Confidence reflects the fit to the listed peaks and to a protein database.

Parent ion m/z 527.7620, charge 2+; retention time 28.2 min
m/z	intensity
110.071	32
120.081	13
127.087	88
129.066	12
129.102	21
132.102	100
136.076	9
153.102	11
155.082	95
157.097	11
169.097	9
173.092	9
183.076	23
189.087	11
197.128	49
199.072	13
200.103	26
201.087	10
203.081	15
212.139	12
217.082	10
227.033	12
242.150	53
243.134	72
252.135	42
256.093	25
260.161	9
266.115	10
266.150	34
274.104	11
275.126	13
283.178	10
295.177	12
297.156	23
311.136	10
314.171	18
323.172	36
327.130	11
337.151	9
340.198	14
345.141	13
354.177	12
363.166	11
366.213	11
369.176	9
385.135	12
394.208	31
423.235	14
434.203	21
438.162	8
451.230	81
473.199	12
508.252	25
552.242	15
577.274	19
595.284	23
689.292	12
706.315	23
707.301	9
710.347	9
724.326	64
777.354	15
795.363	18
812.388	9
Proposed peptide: GPPAQGSEAQL [0.98]
Mods: none; Elemental formula: C44H71N13O17; Calculated mass: 1053.5091 Da; Precursor error: +0.3 ppm; Explained intensity: 74%; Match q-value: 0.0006; From protein: Hepatocyte growth factor-regulated tyrosine kinase substrate (HGS, O14964); Location: 763-773; Organism: Homo sapiens; Precursor neutral mass: 1053.509 Da; Residues whose order the peaks leave open: G1-P2
Assignments: 132.10: y1 | 260.16: y2 | 155.08: b2 | 252.14: b3 | 323.17: b4 | 451.23: b5 | 508.25: b6 | 595.28: b7 | 724.33: b8 | 795.36: b9 | 242.15: y2-18 | 243.13: y2-17 | 314.17: y3-17 | 434.20: b5-17 | 577.27: b7-18 | 706.32: b8-18 | 707.30: b8-17 | 777.35: b9-18 | 127.09: a2 | 295.18: a4 | 423.24: a5 | 169.10: internal-PA | 173.09: internal-EA-28 | 183.08: internal-EA-18 | 189.09: internal-SE-28 | 199.07: internal-SE-18 | 200.10: internal-AQ | 201.09: internal-EA | 217.08: internal-SE | 256.09: internal-GSE-18 | 266.15: internal-PPA | 274.10: internal-GSE | 297.16: internal-PAQ | 345.14: internal-GSEA | 354.18: internal-PAQG | 394.21: internal-PPAQ

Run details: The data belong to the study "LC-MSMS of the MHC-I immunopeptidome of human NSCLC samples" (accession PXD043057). The sample material stems from Homo sapiens. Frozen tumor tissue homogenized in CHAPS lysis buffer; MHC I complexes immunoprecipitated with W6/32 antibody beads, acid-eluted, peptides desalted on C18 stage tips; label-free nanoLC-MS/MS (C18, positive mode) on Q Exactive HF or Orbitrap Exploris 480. Recorded for this sample: material: lung tumor tissue; clinical group: non-small cell lung carcinoma; extract: MHC class I immunoprecipitation (W6/32), eluted peptides. Enzyme: none (no digestion step).